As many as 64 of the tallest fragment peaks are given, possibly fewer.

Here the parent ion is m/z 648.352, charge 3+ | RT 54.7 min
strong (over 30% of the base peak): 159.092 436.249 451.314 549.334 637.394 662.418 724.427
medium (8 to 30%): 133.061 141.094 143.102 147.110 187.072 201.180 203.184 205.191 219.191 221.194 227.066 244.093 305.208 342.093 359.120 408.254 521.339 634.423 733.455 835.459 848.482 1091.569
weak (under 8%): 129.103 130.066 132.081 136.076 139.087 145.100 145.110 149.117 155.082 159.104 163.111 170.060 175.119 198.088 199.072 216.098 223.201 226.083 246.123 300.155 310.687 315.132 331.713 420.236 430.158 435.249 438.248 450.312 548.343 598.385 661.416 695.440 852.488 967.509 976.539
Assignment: [iTRAQ8plex]-MLLADQDQSWK[iTRAQ8plex] (secure)
Elemental formula: C72[13C]14H139N21[15N]2O25S | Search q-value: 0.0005 | Measured neutral mass: 1942.034 Da | Residues whose order the peaks leave open: none
Labelled peaks:
- 549.334: b2
- 451.314: y1
- 436.249: b1
- 662.418: b3
- 159.092: immonium W
- 637.394: y2
- 724.427: y3
- 733.455: b4
- 848.482: b5
- 244.093: int. DQ
- 521.339: a2
- 1091.569: b7
- 359.120: int. DQD
- 408.254: a1
- 835.459: y4-NH3
- 634.423: a3
- 187.072: int. AD
- 310.687: y2-NH3(2+)
- 976.539: b6
- 430.158: int. ADQD
- 300.155: int. LAD
- 852.488: y4
- 216.098: int. QS
- 198.088: int. QS-H2O
- 967.509: y5

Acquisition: The specimen is from Sus scrofa domesticus. The peptides result from digestion with trypsin. MS2 spectra: HCD, acquired on Orbitrap Fusion.